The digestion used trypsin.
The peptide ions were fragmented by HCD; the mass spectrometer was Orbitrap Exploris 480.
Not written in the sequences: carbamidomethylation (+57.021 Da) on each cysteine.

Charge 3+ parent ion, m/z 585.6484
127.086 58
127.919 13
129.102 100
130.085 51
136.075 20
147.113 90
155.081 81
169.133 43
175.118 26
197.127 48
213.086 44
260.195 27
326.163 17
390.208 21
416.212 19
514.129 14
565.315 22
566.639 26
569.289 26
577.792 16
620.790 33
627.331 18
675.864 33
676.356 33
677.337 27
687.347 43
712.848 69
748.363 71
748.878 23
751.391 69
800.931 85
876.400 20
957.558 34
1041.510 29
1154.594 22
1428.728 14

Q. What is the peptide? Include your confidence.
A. GPVKDEAREEELAALK
ID confidence: 0.99

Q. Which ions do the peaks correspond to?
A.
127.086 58 a2
127.919 13 unassigned
129.102 100 y1-18
130.085 51 y1-17
136.075 20 unassigned
147.113 90 y1
155.081 81 b2
169.133 43 internal PV-28
175.118 26 unassigned
197.127 48 internal PV
213.086 44 unassigned
260.195 27 y2
326.163 17 unassigned
390.208 21 unassigned
416.212 19 unassigned
514.129 14 unassigned
565.315 22 y10^2
566.639 26 y15^3
569.289 26 internal PVKDE
577.792 16 unassigned
620.790 33 b11^2
627.331 18 unassigned
675.864 33 unassigned
676.356 33 unassigned
677.337 27 b12^2
687.347 43 y12^2
712.848 69 b13^2
748.363 71 b14^2
748.878 23 unassigned
751.391 69 y13^2
800.931 85 y14^2
876.400 20 unassigned
957.558 34 unassigned
1041.510 29 unassigned
1154.594 22 unassigned
1428.728 14 unassigned